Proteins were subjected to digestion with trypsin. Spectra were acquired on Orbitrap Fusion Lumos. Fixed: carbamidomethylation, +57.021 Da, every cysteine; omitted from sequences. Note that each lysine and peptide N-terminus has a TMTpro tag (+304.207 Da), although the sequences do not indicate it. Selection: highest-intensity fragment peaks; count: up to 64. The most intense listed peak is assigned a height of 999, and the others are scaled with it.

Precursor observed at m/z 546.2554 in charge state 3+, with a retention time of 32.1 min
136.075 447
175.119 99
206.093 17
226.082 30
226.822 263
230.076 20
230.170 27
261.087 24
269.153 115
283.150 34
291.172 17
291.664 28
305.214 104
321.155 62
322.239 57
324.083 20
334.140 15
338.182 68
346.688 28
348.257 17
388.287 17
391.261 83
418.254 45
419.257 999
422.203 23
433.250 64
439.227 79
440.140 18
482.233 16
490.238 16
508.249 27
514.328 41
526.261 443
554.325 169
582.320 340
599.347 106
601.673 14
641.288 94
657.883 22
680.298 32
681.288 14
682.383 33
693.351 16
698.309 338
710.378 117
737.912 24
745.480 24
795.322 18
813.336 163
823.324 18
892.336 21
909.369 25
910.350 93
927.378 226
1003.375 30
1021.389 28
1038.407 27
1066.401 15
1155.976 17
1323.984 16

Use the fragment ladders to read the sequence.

Precursor at m/z 546.2554 and 3+, hence neutral mass 1635.744 Da.

Stepping through the y ions from the C-terminus, beginning from water plus a proton (19.018):
y1 175.119: +156.101 = R
y2 338.182: +163.063 = Y
y3 439.227: +101.045 = T
y4 526.261: +87.034 = S
y5 641.288: +115.027 = D
y6 698.309: +57.021 = G
y7 813.336: +115.027 = D
y8 927.378: +114.042 = N
End of the y ladder to MH+: 709.37 = a stretch of undetermined residues

From the N-terminus, the b series, with one proton (1.007) as its origin:
b1 419.257: +418.250 = N with the terminal +304.21
b2 582.320: +163.063 = Y
b3 710.378: +128.058 = Q

The peptide assignment is NYQNDGDSTYR, for which the calculated mass is 1635.745 Da.

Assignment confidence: secure
What each peak is: Imm-Y (136.08); y1+ (175.12); int. ND (230.08); intact tag (305.21); y2-NH3+ (321.16); y2+ (338.18); a1+ (391.26); b1+ (419.26); y3-NH3+ (422.20); y3+ (439.23); y4-H2O+ (508.25); y4+ (526.26); a2+ (554.33); b2+ (582.32); y5+ (641.29); y6-H2O+ (680.30); y6-NH3+ (681.29); a3+ (682.38); b3-NH3+ (693.35); y6+ (698.31); b3+ (710.38); y7-H2O+ (795.32); y7+ (813.34); y8-H2O+ (909.37); y8-NH3+ (910.35); y8+ (927.38); y9-NH3+ (1038.41)